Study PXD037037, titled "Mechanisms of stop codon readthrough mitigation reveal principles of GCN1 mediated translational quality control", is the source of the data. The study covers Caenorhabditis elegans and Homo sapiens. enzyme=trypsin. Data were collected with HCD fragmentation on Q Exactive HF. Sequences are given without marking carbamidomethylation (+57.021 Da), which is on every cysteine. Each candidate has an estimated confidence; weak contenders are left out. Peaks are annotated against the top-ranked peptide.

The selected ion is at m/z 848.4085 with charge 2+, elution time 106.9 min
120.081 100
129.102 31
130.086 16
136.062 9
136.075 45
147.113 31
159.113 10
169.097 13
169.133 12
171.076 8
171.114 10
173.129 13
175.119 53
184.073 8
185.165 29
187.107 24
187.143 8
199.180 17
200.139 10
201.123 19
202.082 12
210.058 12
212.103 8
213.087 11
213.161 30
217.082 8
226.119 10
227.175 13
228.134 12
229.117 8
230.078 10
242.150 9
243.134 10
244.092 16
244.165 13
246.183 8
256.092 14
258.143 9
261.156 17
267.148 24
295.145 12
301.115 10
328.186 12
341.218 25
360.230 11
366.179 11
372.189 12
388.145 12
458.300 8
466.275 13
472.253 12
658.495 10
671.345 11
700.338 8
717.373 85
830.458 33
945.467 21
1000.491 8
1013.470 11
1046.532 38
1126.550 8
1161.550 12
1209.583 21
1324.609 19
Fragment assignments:
mz,ion
175.119,y_1 +R
717.373,y_6
830.458,y_7 +I
1046.532,y_9 +TD
1209.583,y_10 +Y
1324.609,y_11 +D
187.107,b_2 +VS
372.189,b_4 +GQ
700.338,y_6-NH3
169.097,b_2-H2O
226.119,b_3-H2O
159.113,a_2
301.115,int. GQD
388.145,int. SGQD
136.075,immonium Y
Match: VSGQDYTDIPLSNMR
Estimated confidence: firm, 99%
Theoretical neutral mass: 1694.7934 Da
Error: +5.3 ppm
Backbone bonds with an ion: 7 of 14
Organism: Caenorhabditis elegans